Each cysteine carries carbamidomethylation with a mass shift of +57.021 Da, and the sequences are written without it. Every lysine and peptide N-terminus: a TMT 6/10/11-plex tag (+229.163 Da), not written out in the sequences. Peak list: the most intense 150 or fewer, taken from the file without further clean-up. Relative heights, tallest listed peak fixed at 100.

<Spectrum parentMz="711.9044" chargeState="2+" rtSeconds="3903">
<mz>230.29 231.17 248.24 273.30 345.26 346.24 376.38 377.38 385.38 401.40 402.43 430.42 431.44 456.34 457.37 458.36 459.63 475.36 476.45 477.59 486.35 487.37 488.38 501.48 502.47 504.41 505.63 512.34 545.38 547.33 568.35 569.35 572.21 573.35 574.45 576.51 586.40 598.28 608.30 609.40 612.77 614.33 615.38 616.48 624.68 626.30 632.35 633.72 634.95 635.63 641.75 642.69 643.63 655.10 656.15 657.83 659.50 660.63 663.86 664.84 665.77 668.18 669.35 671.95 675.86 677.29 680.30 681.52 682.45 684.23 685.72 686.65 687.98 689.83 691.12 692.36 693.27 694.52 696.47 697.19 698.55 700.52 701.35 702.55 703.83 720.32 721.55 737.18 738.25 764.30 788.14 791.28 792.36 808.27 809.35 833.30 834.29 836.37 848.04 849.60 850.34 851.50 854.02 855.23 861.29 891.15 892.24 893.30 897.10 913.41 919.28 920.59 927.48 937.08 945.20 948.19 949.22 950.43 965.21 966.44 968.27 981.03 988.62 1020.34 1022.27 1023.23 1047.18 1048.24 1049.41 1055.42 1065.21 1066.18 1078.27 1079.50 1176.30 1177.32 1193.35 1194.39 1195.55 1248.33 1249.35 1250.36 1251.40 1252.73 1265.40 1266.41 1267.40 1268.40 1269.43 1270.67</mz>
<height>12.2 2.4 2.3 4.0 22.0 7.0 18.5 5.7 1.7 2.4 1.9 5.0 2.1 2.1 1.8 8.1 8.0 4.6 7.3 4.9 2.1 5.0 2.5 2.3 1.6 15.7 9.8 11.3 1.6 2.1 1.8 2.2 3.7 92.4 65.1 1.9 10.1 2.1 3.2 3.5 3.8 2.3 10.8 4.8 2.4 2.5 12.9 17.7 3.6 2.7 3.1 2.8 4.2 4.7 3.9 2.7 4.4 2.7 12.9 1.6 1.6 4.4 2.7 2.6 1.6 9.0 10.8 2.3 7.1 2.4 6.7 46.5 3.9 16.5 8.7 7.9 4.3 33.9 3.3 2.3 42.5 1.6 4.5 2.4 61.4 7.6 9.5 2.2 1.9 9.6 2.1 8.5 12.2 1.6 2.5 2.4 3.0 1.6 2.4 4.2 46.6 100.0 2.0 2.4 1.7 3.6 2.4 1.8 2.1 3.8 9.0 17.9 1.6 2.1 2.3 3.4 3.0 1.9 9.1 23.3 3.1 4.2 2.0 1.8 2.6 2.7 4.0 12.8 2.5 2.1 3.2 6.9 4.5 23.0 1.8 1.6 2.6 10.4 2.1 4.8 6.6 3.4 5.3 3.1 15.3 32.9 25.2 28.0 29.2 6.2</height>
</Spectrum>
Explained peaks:
ion	m/z
y1 +K	376.38
y2 +Q	504.41
y3 +Q	632.35
b1 +D	345.26
b2 +L	458.36
b3 +D	573.35
y2-18	486.35
y2-17	487.37
y3-17	615.38
a2	430.42
a3	545.38
precursor-17^2+	703.83
y1 13C	377.38
y3-17 13C	616.48
Putative peptide: DLDFAQQK (confidence 0.99)
Theoretical neutral mass: 1421.7920 Da
Cleavages seen: 6 of 7
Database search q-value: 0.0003
Source protein: SURP and G-patch domain-containing protein 2 (SUGP2, Q8IX01)
Position in protein: 1001-1008
Protein's organism: Homo sapiens
Observed mass: 1421.794 Da
Order not fixed by the main ion series: F4-A5

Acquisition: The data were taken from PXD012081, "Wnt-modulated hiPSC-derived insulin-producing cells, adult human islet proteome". Sample species: Homo sapiens. The sample was digested using trypsin. Acquisition details: instrument Orbitrap Fusion, fragmentation CID. Fragments were measured at unit resolution, so match them within 0.5 m/z.